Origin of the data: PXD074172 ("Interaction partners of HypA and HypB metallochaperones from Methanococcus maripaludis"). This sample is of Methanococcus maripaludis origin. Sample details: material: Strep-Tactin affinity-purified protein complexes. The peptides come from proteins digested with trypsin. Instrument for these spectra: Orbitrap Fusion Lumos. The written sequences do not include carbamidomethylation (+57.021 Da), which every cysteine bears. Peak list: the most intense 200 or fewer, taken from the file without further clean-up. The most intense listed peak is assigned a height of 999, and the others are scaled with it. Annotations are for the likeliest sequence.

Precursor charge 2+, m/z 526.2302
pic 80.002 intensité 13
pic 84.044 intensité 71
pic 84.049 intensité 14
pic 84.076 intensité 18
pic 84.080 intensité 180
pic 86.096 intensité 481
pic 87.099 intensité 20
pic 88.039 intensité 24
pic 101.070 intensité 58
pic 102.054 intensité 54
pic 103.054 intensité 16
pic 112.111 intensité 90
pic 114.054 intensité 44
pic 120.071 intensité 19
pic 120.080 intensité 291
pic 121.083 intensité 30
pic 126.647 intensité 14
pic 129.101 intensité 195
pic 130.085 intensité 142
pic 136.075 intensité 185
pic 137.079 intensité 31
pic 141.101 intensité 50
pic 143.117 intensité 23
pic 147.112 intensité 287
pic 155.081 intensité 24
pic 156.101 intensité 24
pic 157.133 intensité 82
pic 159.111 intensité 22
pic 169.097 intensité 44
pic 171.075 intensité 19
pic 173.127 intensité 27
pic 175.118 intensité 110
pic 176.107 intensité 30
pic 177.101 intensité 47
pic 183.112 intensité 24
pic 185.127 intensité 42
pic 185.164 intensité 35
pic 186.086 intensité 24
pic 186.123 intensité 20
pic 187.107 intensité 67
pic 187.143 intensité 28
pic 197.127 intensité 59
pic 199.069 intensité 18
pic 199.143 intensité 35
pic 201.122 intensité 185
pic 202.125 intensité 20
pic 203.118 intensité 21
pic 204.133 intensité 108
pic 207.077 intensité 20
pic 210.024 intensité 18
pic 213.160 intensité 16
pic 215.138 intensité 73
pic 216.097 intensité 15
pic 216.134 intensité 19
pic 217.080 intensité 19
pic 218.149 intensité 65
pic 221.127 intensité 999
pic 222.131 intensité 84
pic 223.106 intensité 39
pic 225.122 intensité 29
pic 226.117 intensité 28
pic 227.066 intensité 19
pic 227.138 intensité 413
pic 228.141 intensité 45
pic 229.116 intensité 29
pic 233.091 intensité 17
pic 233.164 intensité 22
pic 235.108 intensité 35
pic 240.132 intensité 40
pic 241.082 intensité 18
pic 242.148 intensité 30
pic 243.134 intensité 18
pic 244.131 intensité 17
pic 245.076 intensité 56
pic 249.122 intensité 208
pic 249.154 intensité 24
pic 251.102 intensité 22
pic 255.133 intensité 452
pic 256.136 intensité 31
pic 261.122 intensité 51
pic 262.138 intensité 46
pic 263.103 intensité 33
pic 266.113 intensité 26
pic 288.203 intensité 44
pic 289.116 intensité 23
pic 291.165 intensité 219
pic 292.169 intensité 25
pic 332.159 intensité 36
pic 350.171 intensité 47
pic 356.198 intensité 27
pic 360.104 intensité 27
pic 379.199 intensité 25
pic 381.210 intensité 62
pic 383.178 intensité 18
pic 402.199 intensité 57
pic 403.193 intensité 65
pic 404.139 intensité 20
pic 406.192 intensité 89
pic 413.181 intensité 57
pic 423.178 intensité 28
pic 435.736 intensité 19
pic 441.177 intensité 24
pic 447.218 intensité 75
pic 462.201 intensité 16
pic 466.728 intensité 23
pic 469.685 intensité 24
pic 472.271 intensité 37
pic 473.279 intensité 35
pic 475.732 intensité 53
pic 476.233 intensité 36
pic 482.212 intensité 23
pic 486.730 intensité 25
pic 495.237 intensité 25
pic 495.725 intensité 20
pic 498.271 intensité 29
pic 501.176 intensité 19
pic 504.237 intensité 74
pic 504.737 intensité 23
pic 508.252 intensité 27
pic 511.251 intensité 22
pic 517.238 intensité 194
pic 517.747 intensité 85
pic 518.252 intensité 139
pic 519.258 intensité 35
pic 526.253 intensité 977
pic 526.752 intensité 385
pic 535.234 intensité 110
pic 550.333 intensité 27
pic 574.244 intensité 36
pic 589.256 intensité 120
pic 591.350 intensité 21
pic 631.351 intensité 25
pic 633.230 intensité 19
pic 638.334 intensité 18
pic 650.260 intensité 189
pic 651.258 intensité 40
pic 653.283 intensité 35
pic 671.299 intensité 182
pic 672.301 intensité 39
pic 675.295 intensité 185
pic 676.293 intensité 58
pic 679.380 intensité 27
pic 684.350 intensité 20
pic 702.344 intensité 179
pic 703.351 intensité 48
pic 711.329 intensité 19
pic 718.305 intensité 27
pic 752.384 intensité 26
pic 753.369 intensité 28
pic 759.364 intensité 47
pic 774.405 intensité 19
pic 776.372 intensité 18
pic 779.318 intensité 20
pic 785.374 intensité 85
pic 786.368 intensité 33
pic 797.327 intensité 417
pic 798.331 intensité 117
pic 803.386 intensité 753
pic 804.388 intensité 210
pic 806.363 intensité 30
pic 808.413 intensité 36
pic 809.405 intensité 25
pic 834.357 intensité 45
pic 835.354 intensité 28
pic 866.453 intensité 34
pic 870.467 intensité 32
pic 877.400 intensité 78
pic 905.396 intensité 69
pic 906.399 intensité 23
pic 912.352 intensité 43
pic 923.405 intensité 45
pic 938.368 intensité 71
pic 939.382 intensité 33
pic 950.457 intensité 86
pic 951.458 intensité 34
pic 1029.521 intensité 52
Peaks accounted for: 86.096: imm(L/I); 255.133: b(2); 797.327: y(7); 227.138: a(2); 120.080: imm(F); 147.112: y(1); 291.165: y(3); 129.101: y(1)-H2O; 650.260: y(6); 84.080: imm(K-NH3); 130.085: y(1)-NH3; 798.331: y(7)+i; 535.234: y(5); 204.133: y(2); 112.111: a(1); 406.192: y(4); 84.044: imm(E-H2O); 187.107: y(2)-NH3; 402.199: b(3); 102.054: imm(E); 228.141: a(2)+i; 912.352: y(8); 651.258: y(6)+i; 256.136: b(2)+i; 121.083: imm(F)+i; 360.104: internal DED; 292.169: y(3)+i; 88.039: imm(D); 87.099: imm(L/I)+i; 186.123: y(2)-H2O; 779.318: y(7)-H2O; 633.230: y(6)-NH3
Rank 1: [+26.0157]-LDFDEDSGK (prob. 0.80)
Measured neutral mass: 1050.446 Da